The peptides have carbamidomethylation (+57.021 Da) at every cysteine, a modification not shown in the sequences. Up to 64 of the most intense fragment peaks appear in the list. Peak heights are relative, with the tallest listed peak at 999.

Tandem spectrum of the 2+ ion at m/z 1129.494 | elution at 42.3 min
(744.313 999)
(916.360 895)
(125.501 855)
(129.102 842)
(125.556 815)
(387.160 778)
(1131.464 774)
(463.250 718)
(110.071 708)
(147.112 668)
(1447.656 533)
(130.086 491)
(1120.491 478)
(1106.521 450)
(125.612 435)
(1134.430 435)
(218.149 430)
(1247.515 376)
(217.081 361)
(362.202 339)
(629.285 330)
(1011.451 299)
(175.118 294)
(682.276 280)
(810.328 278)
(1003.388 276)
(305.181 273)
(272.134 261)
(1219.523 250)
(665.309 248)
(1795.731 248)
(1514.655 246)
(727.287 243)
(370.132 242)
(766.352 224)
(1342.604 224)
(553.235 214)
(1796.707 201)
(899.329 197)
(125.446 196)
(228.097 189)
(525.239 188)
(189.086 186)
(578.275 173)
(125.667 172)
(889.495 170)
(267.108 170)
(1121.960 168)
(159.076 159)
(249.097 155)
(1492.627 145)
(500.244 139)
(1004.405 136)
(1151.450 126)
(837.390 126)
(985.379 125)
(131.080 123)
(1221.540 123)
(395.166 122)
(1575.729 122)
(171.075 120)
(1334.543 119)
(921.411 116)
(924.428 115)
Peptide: RDDIEDGDSMISSATSDTGSAK (prob. 0.90)
Backbone bonds with an ion: 19 of 21
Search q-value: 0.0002
From protein: Protein polybromo-1 (PBRM1, Q86U86)
Taxon: Homo sapiens
Precursor neutral mass: 2256.973 Da
Residues whose order the peaks leave open: R1-D2, G7-D8
Identified fragments:
  147.112 y1 +K
  218.149 y2 +A
  305.181 y3 +S
  362.202 y4 +G
  463.250 y5 +T
  578.275 y6 +D
  665.309 y7 +S
  766.352 y8 +T
  837.390 y9 +A
  924.428 y10 +S
  1011.451 y11 +S
  1342.604 y14 +SMI
  1514.655 y16 +GD
  272.134 b2 +RD
  387.160 b3 +D
  500.244 b4 +I
  629.285 b5 +E
  744.313 b6 +D
  916.360 b8 +GD
  1003.388 b9 +S
  1134.430 b10 +M
  1247.515 b11 +I
  1334.543 b12 +S
  1492.627 b14 +SA
  1795.731 b17 +TSD
  129.102 y1-H2O
  130.086 y1-NH3
  1106.521 y12-H2O
  370.132 b3-NH3
  727.287 b6-NH3
  899.329 b8-NH3
  985.379 b9-H2O
  1219.523 a11
  131.080 internal SA-CO
  159.076 internal SA
  171.075 internal TS-H2O
  189.086 internal TS
  217.081 internal DT

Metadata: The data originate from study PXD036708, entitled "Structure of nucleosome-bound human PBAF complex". Biological source: Homo sapiens. PBAF (expressed in Expi293F cells) mixed 1:1 with acetylated nucleosome plus ADP-BeF3, cross-linked with DSS, acetone precipitated, reduced, alkylated, trypsin digested, C18 desalted; EASY-nLC, Q Exactive DDA, pLink2 analysis. Sample conditions: strain: Expi293F; material: purified recombinant PBAF complex bound to acetylated nucleosome; treatment: DSS cross-linking with ADP-BeF3. Protein digestion was performed with trypsin. Note that the data were acquired on Q Exactive with HCD fragmentation.